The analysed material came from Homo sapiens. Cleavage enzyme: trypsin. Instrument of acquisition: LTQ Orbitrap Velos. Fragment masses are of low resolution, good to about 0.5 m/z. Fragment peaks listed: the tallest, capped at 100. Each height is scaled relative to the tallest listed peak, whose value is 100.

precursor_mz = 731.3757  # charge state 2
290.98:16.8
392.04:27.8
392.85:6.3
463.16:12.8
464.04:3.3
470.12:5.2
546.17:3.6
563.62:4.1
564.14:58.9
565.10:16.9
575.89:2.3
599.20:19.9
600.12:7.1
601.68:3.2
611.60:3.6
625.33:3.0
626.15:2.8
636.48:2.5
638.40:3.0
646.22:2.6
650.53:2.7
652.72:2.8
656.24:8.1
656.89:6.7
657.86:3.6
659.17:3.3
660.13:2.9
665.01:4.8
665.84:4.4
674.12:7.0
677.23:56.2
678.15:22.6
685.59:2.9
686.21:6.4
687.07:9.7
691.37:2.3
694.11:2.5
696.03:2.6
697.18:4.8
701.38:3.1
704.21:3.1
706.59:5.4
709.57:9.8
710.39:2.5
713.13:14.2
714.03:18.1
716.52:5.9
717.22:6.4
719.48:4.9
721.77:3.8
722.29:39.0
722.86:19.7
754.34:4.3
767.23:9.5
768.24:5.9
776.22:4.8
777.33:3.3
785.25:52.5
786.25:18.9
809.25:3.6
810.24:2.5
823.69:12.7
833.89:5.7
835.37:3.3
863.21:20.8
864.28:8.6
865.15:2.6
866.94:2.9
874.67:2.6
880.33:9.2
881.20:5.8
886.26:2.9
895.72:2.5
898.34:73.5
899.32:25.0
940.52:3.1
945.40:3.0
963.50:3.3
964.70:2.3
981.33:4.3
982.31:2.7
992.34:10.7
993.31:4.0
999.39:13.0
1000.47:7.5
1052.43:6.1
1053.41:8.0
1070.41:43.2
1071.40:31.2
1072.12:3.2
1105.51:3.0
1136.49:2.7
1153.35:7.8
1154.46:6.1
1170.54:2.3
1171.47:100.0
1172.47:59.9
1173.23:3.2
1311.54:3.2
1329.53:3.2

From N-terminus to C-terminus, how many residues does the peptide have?
The peptide has 14 residues.

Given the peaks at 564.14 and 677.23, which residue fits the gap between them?
It works out to 113.09, which fits leucine or isoleucine (L/I) (residue mass 113.08).

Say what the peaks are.
y3	290.98
y4	392.04
y5	463.16
y6	564.14
y7	677.23
y8	776.22
y9	863.21
y10	992.34
y11	1105.51
b4	470.12
b5	599.20
b6	686.21
b7	785.25
b8	898.34
b9	999.39
b10	1070.41
b11	1171.47
b13	1329.53
y6-H2O	546.17
y7-H2O	659.17
b7-H2O	767.23
b8-H2O	880.33
b9-H2O	981.33
b10-H2O	1052.43
b10-NH3	1053.41
b13-H2O	1311.54
prec-H2O(2+)	722.29
y4 iso1	392.85
y5 iso1	464.04
y6 iso1	565.10
b5 iso1	600.12
y7 iso1	678.15
b7 iso1	786.25
y9 iso1	864.28
b8-H2O iso1	881.20
b8 iso1	899.32
y10 iso1	993.31
b9 iso1	1000.47
b10 iso1	1071.40
b11 iso1	1172.47

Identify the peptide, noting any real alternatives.
LDQIESVITATSAN
How sure: 99%
Other candidates: n/a